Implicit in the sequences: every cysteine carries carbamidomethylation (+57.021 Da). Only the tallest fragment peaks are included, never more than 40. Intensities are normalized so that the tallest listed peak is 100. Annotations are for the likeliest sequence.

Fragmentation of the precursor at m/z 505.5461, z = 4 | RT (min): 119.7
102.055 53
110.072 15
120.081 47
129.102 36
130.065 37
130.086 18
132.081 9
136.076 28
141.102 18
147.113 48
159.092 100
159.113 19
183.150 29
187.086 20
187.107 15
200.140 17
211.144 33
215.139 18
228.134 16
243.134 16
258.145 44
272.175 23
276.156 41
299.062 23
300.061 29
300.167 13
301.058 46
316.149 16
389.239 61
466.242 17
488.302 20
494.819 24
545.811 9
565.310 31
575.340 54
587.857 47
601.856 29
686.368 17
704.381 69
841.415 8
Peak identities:
- y1, 147.11
- y2, 276.16
- y3, 389.24
- y4, 488.30
- y5, 575.34
- y6, 704.38
- b2, 228.13
- b4, 466.24
- b5, 565.31
- b10^2, 601.86
- y1-18, 129.10
- y1-17, 130.09
- y2-18, 258.15
- y6-18, 686.37
- a2, 200.14
- SV-28 internal, 159.11
- PL-28 internal, 183.15
- SV internal, 187.11
- PL internal, 211.14
- IE-28 internal, 215.14
- IE internal, 243.13
- ESV internal, 316.15
- imm(E), 102.06
- imm(H), 110.07
- imm(W), 159.09
Peptide: LNTHVKPLIWIESVIEK [0.99]
Calculated mass: 2018.1564 Da; Precursor error: -0.6 ppm; Explained intensity: 69%; From protein: AP-1 complex subunit mu-1 (AP1M1, Q9BXS5); Taxon: Homo sapiens; Order not fixed by the main ion series: L1-N2, T3-H4, K6-W10

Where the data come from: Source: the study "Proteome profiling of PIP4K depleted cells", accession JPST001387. The sample was obtained from Homo sapiens. Sample details: strain: U2OS; material: cells. The proteins underwent trypsin digestion. Measured on Q Exactive.